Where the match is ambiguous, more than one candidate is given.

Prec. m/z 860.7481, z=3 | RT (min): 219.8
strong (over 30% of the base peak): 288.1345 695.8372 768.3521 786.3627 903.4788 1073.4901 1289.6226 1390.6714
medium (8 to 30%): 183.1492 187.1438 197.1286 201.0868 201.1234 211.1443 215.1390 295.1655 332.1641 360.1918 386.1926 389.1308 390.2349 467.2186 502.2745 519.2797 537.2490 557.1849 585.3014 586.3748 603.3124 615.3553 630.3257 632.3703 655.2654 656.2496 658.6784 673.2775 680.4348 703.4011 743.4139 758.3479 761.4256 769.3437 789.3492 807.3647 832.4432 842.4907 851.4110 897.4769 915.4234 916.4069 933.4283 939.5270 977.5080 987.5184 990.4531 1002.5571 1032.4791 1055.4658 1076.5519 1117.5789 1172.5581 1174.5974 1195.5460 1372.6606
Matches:
* QTGGDDVLFGTVTN(+0.98)GDVAEAIEAATK | 99%
Precursor mass error: -0.5 ppm
Intensity explained: 58%
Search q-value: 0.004
Measured neutral mass: 2579.222 Da
Explained peaks:
390.2349 y4
519.2797 y5
632.3703 y6
703.4011 y7
832.4432 y8
903.4788 y9
1002.5571 y10
1117.5789 y11
1174.5974 y12
1289.6226 y13
1390.6714 y14
695.8372 y14^2+
673.2775 b7
786.3627 b8
933.4283 b9
990.4531 b10
1372.6606 y14-H2O
557.1849 b6-NH3
655.2654 b7-H2O
656.2496 b7-NH3
768.3521 b8-H2O
769.3437 b8-NH3
915.4234 b9-H2O
916.4069 b9-NH3
1073.4901 b11-H2O
1172.5581 b12-H2O
201.0868 int. AE
201.1234 int. TV
389.1308 int. TN(+0.98)GD

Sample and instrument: The peptides result from digestion with trypsin. Fragmentation: HCD; instrument: Q Exactive.